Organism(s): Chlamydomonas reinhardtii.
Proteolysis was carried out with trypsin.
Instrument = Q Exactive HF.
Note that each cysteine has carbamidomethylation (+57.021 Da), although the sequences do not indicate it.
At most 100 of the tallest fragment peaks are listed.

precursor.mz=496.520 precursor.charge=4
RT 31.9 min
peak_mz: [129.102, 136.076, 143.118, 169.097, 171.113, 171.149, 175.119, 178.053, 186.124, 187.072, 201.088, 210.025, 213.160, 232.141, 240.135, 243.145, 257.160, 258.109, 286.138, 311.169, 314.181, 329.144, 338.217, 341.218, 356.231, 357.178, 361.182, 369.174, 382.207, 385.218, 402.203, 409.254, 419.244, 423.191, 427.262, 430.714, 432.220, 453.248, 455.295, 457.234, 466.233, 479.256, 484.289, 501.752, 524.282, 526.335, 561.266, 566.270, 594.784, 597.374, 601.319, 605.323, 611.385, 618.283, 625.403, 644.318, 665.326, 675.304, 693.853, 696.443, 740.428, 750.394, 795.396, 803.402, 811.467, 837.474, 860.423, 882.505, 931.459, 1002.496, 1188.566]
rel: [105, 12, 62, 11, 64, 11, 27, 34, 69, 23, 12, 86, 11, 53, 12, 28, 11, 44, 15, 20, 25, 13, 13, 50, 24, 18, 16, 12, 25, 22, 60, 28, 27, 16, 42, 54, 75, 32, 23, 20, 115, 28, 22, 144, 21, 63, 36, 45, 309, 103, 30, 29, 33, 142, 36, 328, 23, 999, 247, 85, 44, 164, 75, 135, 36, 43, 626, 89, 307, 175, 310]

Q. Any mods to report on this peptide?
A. The answer is no.

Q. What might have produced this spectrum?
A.
1. VAAGGKLVVGEAAGKGGEAEGR (99%)

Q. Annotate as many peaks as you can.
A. a2 at 143.118; b2 at 171.113; y1 at 175.119; internal GK at 186.124; internal GE at 187.072; internal EA at 201.088; internal LV at 213.160; y2 at 232.141; internal GGK at 243.145; internal AGK at 257.160; internal GEA at 258.109; internal VGE at 286.138; internal AGGK at 314.181; internal GEAA at 329.144; internal GGKL at 356.231; internal VGEA at 357.178; y3 at 361.182; y8^2+ at 402.203; y9^2+ at 430.714; y4 at 432.220; y10^2+ at 466.233; b6 at 484.289; y11^2+ at 501.752; y5 at 561.266; y12^2+ at 566.270; y13^2+ at 594.784; b7 at 597.374; y6 at 618.283; y14^2+ at 644.318; y7 at 675.304; y15^2+ at 693.853; b8 at 696.443; y16^2+ at 750.394; y8 at 803.402; y9 at 860.423; y10 at 931.459; y11 at 1002.496; y13 at 1188.566

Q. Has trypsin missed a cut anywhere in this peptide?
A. 2 found, after K6 and K15.

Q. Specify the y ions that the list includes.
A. y1, y2, y3, y4, y5, y6, y7, y8, y9, y10, y11, y12, y13, y14, y15 and y16.

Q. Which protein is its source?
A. Glycoside hydrolase (CHLRE_03g171050v5, A0A2K3DX29), residues 478 to 499.